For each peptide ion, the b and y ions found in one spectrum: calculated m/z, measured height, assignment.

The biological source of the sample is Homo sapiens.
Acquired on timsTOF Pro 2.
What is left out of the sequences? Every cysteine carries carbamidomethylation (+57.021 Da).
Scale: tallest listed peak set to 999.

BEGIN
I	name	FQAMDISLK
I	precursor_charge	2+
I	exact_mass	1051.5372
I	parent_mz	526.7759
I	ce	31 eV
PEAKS
347.17 (300) b(3);
347.23 (256) y(3);
460.31 (269) y(4);
575.34 (346) y(5);
706.38 (450) y(6);
777.42 (999) y(7);
905.48 (251) y(8)
END

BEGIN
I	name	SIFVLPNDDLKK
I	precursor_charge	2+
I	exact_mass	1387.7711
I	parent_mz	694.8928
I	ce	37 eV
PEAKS
348.19 (584) b(3);
388.29 (659) y(3);
447.26 (748) b(4);
560.34 (303) b(5);
732.39 (348) y(6);
829.44 (999) y(7);
942.53 (505) y(8);
1041.59 (460) y(9);
1188.66 (457) y(10)
END

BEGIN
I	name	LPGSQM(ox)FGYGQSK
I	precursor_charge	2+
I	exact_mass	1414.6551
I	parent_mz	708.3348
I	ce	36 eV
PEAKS
355.20 (371) b(4);
362.20 (999) y(3);
419.22 (484) y(4);
639.31 (664) y(6);
786.38 (355) y(7);
933.41 (654) y(8);
1205.53 (808) y(11);
1302.58 (293) y(12)
END

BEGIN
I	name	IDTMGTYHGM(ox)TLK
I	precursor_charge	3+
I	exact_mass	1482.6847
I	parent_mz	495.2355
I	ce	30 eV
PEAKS
229.12 (328) b(2);
351.68 (345) y(6) 2+;
460.20 (252) b(8) 2+;
512.25 (518) y(9) 2+;
562.23 (201) b(10) 2+;
565.30 (458) y(5);
577.77 (282) y(10) 2+;
628.29 (340) y(11) 2+;
685.81 (999) y(12) 2+;
702.36 (370) y(6);
865.42 (308) y(7);
966.47 (173) y(8);
1023.49 (146) y(9)
END

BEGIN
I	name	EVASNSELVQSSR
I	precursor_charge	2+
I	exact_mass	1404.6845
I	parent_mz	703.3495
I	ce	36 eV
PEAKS
300.16 (108) b(3);
349.18 (284) y(3);
477.24 (766) y(4);
501.23 (362) b(5);
576.31 (999) y(5);
689.39 (733) y(6);
717.30 (282) b(7);
818.44 (190) y(7);
830.39 (272) b(8);
905.47 (517) y(8);
929.46 (116) b(9);
1019.51 (533) y(9);
1057.52 (170) b(10);
1106.54 (204) y(10);
1177.58 (243) y(11)
END

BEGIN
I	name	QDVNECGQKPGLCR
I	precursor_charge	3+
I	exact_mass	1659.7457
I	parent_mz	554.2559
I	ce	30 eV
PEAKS
335.15 (172) y(2);
448.23 (255) y(3);
458.25 (390) y(8) 2+;
505.26 (480) y(4);
602.31 (999) y(5);
602.78 (126) y(10) 2+;
659.80 (483) y(11) 2+;
730.40 (235) y(6);
743.82 (129) b(13) 2+;
766.85 (362) y(13) 2+;
915.48 (200) y(8);
1059.45 (142) b(9);
1204.56 (66) y(10)
END

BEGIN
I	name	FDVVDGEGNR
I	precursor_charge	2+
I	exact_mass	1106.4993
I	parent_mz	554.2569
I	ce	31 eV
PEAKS
263.10 (419) b(2);
346.18 (152) y(3);
362.17 (265) b(3);
461.24 (255) b(4);
475.23 (230) y(4);
532.25 (407) y(5);
576.27 (324) b(5);
647.27 (824) y(6);
746.34 (999) y(7);
845.41 (242) y(8);
960.44 (212) y(9)
END